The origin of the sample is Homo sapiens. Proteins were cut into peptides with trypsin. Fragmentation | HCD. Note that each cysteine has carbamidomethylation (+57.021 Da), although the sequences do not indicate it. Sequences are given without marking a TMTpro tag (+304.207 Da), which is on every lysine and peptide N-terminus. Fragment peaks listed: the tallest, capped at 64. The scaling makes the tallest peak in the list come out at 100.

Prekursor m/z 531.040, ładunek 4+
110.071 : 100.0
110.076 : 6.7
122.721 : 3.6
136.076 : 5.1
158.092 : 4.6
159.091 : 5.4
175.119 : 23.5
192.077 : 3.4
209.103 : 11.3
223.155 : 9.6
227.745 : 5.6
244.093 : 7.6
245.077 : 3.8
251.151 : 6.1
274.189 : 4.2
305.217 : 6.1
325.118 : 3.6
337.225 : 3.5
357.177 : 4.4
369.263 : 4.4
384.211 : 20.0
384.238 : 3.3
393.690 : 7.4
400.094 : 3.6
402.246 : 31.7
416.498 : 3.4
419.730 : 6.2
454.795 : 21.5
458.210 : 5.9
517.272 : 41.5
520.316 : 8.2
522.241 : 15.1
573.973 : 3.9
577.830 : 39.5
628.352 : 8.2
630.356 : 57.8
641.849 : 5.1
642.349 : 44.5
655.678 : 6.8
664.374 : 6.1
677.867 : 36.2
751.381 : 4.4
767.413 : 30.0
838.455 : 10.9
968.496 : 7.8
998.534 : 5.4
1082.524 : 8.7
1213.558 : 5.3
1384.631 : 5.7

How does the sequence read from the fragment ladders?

With m/z 531.040 and charge 4+, the precursor has a neutral mass of 2120.131 Da.

y ladder, read from the C-terminal end, beginning with water plus a proton (19.018):
y1 175.119: +156.101 = R
y2 274.189: +99.070 = V
y3 402.246: +128.057 = Q
y4 517.272: +115.026 = D
y5 630.356: +113.084 = L/I
y6 767.413: +137.057 = H
y7 838.455: +71.042 = A
y9 1082.524: +244.069 = a mass that would fit D + E, or M(+15.99) + P
y10 1213.558: +131.034 = M
y12 1384.631: +171.073 = a mass that would fit G + N
From: last y ion; to: whole peptide (MH+); difference: 736.51 = K(+304.21) with the terminal +304.21

Result: K(171.073 Da)M(244.069 Da)AHLDQVR, incomplete where a mass is shown. Leu and Ile weigh the same, so both are written L.

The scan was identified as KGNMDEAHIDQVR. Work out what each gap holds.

171.073 = GN (calculated 171.064)
244.069 = DE (calculated 244.070)
Total: 2120.129 Da calculated, 2120.131 Da from the precursor.

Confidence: firm, 99%
Ions assigned:
H immonium 110.07
y1-NH3 158.09
y1 175.12
internal-AH 209.10
internal-HI-CO 223.16
internal-DQ 244.09
internal-DE 245.08
internal-HI 251.15
y2 274.19
cleaved tag 305.22
internal-IDQ 357.18
b1^2+ 369.26
y6^2+ 384.21
y3-H2O 384.24
y3 402.25
y7^2+ 419.73
b3^2+ 454.80
y4 517.27
b4^2+ 520.32
b10^3+ 573.97
b5^2+ 577.83
y5 630.36
b6^2+ 642.35
b7^2+ 677.87
y6 767.41
y7 838.46
y9 1082.52
y10 1213.56
y12 1384.63